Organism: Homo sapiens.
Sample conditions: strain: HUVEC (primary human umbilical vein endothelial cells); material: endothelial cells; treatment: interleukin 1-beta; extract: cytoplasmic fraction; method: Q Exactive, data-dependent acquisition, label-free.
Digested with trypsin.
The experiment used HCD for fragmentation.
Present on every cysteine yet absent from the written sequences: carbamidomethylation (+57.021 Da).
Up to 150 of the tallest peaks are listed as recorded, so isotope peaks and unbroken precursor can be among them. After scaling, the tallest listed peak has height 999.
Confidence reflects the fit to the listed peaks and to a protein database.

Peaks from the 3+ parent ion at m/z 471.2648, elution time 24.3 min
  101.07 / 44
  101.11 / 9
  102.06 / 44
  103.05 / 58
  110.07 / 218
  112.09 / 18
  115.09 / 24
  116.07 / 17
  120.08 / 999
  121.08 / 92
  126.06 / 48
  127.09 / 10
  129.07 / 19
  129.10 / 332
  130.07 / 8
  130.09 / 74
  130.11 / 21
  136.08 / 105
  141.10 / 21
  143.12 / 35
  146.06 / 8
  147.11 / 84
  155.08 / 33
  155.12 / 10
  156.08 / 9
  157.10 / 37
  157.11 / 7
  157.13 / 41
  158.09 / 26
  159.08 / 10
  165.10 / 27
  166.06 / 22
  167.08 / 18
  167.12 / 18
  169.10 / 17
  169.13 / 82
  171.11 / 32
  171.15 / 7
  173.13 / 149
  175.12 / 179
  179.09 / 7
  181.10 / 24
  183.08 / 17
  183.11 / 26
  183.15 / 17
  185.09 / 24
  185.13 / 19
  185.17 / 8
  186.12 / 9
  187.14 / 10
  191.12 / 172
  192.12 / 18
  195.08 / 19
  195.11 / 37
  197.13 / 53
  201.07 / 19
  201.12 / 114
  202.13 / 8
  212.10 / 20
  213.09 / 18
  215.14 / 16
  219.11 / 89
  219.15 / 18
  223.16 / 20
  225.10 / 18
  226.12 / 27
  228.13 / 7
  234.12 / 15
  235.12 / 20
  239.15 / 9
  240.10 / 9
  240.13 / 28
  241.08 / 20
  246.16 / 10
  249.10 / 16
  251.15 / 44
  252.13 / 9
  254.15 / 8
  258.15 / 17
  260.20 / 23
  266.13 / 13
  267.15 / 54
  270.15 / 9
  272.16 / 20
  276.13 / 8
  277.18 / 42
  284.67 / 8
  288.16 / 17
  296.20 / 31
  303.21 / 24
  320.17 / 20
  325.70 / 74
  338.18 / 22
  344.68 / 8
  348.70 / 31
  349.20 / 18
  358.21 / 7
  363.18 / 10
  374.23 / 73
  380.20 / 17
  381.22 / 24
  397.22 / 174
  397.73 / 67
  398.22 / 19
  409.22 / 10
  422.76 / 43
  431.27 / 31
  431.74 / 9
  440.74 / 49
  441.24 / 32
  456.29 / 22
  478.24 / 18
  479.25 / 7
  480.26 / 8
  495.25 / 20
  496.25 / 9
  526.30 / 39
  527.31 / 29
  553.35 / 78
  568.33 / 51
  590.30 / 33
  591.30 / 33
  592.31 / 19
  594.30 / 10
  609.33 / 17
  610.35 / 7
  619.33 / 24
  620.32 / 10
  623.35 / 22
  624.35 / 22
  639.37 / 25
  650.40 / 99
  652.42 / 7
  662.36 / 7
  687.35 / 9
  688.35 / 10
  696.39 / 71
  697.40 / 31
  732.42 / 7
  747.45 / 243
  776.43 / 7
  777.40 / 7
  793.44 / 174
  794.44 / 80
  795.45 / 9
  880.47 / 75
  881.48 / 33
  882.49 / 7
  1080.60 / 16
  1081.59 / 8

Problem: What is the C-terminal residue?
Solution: Arginine, written R.

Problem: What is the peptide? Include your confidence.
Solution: FALSLSPGAHQKR 99%

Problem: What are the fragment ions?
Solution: 175.12 (y1 +R); 303.21 (y2 +K); 431.27 (y3 +Q); 568.33 (y4 +H); 284.67 (y4++); 639.37 (y5 +A); 696.39 (y6 +G); 348.70 (y6++); 793.44 (y7 +P); 397.22 (y7++); 880.47 (y8 +S); 440.74 (y8++); 219.11 (b2 +FA); 619.33 (b12++); 157.11 (y1-H2O); 158.09 (y1-NH3); 431.74 (y8-H2O++); 191.12 (a2); 127.09 (internal-PG-CO); 129.07 (internal-GA); 155.08 (internal-PG); 157.10 (internal-SP-CO); 157.13 (internal-AL-CO); 167.08 (internal-SP-H2O); 173.13 (internal-LS-CO); 183.11 (internal-LS-H2O); 185.09 (internal-SP); 185.13 (internal-AL); 201.12 (internal-LS); 226.12 (internal-PGA); 270.15 (internal-SLS-H2O); 288.16 (internal-SLS); 363.18 (internal-PGAH); 101.07 (imm(Q)); 101.11 (imm(K)); 110.07 (imm(H)); 112.09 (imm(R-NH3)); 120.08 (imm(F)); 121.08 (imm(F) M+1); 192.12 (a2 M+1); 202.13 (internal-LS M+1); 349.20 (y6++ M+1); 397.73 (y7++ M+1); 398.22 (y7++ M+2); 441.24 (y8++ M+1); 697.40 (y6 M+1); 794.44 (y7 M+1); 795.45 (y7 M+2); 881.48 (y8 M+1); 882.49 (y8 M+2)

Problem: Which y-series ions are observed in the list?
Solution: y1, y2, y3, y4, y5, y6, y7 and y8.

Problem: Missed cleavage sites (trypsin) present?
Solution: The chain stayed uncut after K12, which makes 1.

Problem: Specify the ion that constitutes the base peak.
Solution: m/z 120.08 corresponds to imm(F), i.e. the immonium ion of phenylalanine.